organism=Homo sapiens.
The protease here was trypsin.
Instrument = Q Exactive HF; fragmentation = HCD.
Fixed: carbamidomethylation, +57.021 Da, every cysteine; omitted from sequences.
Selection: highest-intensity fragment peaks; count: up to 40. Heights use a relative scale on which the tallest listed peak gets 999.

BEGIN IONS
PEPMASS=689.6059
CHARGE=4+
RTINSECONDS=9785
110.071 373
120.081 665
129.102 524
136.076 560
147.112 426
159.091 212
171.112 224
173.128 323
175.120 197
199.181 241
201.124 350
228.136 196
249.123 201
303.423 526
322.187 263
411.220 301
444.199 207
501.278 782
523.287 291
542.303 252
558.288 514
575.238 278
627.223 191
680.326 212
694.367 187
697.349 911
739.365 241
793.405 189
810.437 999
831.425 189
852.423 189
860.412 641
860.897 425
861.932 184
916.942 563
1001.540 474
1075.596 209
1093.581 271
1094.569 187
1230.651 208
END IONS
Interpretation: DLKPENILLNEDMHIQITDFGTAK
How sure: 90%
Close rivals: nothing close
Mods: none; Calculated mass: 2754.3898 Da; Taxon: Homo sapiens; Observed mass: 2754.394 Da; Residues the ladder does not order: D1-N6, N10-M13, I15-I17, T18-D19, F20-A23
Fragment assignments:
147.11 y1
523.29 y5
739.37 y7
1093.58 y10
1230.65 y11
860.41 y15²⁺
916.94 y16²⁺
697.35 b6
810.44 b7
129.10 y1-H2O
1075.60 y10-H2O
680.33 b6-NH3
793.41 b7-NH3
201.12 a2
228.14 internal NI
110.07 Imm-H
120.08 Imm-F